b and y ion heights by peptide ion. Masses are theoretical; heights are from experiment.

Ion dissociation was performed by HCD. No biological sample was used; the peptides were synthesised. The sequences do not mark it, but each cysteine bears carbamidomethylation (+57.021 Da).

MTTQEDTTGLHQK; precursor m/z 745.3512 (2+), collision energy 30
147.11 [9] [y1] 233.10 [35] [b2] 275.17 [20] [y2] 334.14 [2] [b3] 412.23 [45] [y3]
450.23 [1] [y8^2+] 462.20 [8] [b4] 525.31 [7] [y4] 578.78 [17] [y10^2+] 582.34 [29] [y5]
591.24 [6] [b5] 629.31 [67] [y11^2+] 679.83 [27] [y12^2+] 683.38 [28] [y6] 706.27 [2] [b6]
784.43 [40] [y7] 807.32 [2] [b7] 899.46 [76] [y8] 965.39 [5] [b9] 1028.50 [100] [y9]
1156.56 [30] [y10] 1215.53 [9] [b11] 1257.61 [40] [y11] 1343.59 [2] [b12] 1358.65 [7] [y12]

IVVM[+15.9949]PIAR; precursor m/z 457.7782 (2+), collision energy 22
175.12 [1] [y1] 213.16 [57] [b2] 228.65 [1] [y4^2+] 246.16 [2] [y2] 302.17 [5] [y5^2+]
312.23 [11] [b3] 351.70 [75] [y6^2+] 359.24 [1] [y3] 401.24 [12] [y7^2+] 456.29 [62] [y4]
459.26 [11] [b4] 603.33 [31] [y5] 669.40 [1] [b6] 702.40 [100] [y6] 740.44 [1] [b7]
801.47 [12] [y7]

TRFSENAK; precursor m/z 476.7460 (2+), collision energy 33
147.11 [100] [y1] 218.15 [22] [y2] 332.19 [15] [y3] 368.17 [4] [b6^2+] 426.22 [5] [y7^2+]
461.24 [6] [y4] 492.26 [9] [b4] 548.27 [7] [y5] 621.30 [31] [b5] 695.34 [12] [y6]
735.34 [49] [b6] 806.38 [46] [b7]

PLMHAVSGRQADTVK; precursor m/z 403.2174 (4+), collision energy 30
147.11 [45] [y1] 211.14 [18] [b2] 240.13 [40] [b4^2+] 246.18 [8] [y2] 275.64 [21] [b5^2+]
325.18 [9] [b6^2+] 342.18 [9] [b3] 347.23 [16] [y3] 397.20 [3] [b8^2+] 421.88 [23] [b12^3+]
423.56 [58] [y12^3+] 437.74 [9] [y8^2+] 455.56 [9] [b13^3+] 467.24 [32] [y13^3+] 475.26 [4] [b9^2+]
479.24 [31] [b4] 481.26 [100] [y9^2+] 504.94 [52] [y14^3+] 530.79 [62] [y10^2+] 550.28 [21] [b5]
566.31 [56] [y11^2+] 632.32 [43] [b12^2+] 634.84 [32] [y12^2+] 682.84 [24] [b13^2+] 700.36 [4] [y13^2+]

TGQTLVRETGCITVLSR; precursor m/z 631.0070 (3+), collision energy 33
159.08 [20] [b2] 175.12 [17] [y1] 262.15 [7] [y2] 287.14 [13] [b3] 375.24 [18] [y3]
388.18 [5] [b4] 443.24 [1] [b8^2+] 474.30 [19] [y4] 493.77 [1] [b9^2+] 501.27 [3] [b5]
522.28 [1] [b10^2+] 568.29 [1] [y10^2+] 575.35 [53] [y5] 600.34 [1] [b6] 602.29 [1] [b11^2+]
646.34 [21] [y11^2+] 688.44 [16] [y6] 695.88 [46] [y12^2+] 709.36 [2] [b13^2+] 752.42 [52] [y13^2+]
756.44 [1] [b7] 802.94 [100] [y14^2+] 815.44 [2] [b15^2+] 848.47 [6] [y7] 858.95 [9] [b16^2+]
866.97 [18] [y15^2+] 885.48 [2] [b8] 895.48 [25] [y16^2+] 905.49 [11] [y8] 986.53 [2] [b9]
1006.53 [5] [y9] 1043.55 [4] [b10] 1135.58 [3] [y10] 1203.58 [5] [b11]

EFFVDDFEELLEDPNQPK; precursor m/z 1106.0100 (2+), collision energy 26
147.11 [2] [y1] 244.17 [62] [y2] 277.12 [31] [b2] 372.22 [6] [y3] 424.19 [48] [b3]
486.27 [2] [y4] 523.26 [13] [b4] 583.32 [100] [y5] 638.28 [9] [b5] 698.35 [78] [y6]
753.31 [14] [b6] 827.39 [81] [y7] 894.42 [2] [y15^2+] 900.38 [14] [b7] 940.47 [87] [y8]
967.95 [8] [y16^2+] 1029.42 [17] [b8] 1053.56 [51] [y9] 1158.46 [21] [b9] 1182.60 [44] [y10]
1271.55 [28] [b10] 1311.64 [44] [y11] 1384.63 [13] [b11] 1458.71 [17] [y12] 1513.67 [7] [b12]
1573.74 [13] [y13] 1628.70 [6] [b13] 1688.77 [25] [y14] 1787.83 [4] [y15]

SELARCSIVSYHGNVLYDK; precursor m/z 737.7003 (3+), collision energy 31
147.11 [58] [y1] 217.08 [24] [b2] 262.14 [79] [y2] 330.17 [10] [b3] 402.69 [15] [b7^2+]
425.20 [58] [y3] 459.23 [15] [b8^2+] 473.24 [86] [y8^2+] 508.76 [12] [b9^2+] 538.29 [24] [y4]
552.28 [15] [b10^2+] 554.77 [23] [y9^2+] 557.30 [4] [b5] 598.29 [31] [y10^2+] 637.36 [8] [y5]
647.82 [17] [y11^2+] 702.34 [38] [b12^2+] 717.33 [6] [b6] 730.85 [21] [b13^2+] 751.40 [12] [y6]
787.87 [72] [b14^2+] 804.37 [32] [b7] 808.42 [93] [y7] 827.90 [5] [y14^2+] 837.41 [100] [b15^2+]
893.95 [73] [b16^2+] 905.95 [42] [y15^2+] 917.45 [62] [b8] 941.47 [7] [y16^2+] 945.48 [58] [y8]
975.48 [28] [b17^2+] 998.01 [8] [y17^2+] 1016.52 [32] [b9] 1032.99 [51] [b18^2+] 1103.55 [48] [b10]
1108.54 [18] [y9] 1195.57 [41] [y10] 1266.61 [51] [b11] 1294.64 [12] [y11] 1403.67 [6] [b12]

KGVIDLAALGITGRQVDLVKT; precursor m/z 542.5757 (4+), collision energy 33
120.07 [12] [y1] 248.16 [64] [y2] 285.19 [6] [b3] 347.23 [7] [y3] 349.22 [6] [b7^2+]
384.73 [3] [b8^2+] 398.28 [9] [b4] 460.31 [5] [y4] 508.30 [12] [y9^2+] 513.30 [44] [b5]
558.82 [29] [y10^2+] 575.34 [7] [y5] 615.36 [11] [y11^2+] 626.39 [62] [b6] 643.88 [72] [y12^2+]
680.40 [4] [y20^3+] 697.42 [65] [b7] 700.42 [18] [y13^2+] 735.94 [10] [y14^2+] 768.46 [100] [b8]
854.49 [3] [b17^2+] 881.55 [9] [b9] 938.57 [12] [b10]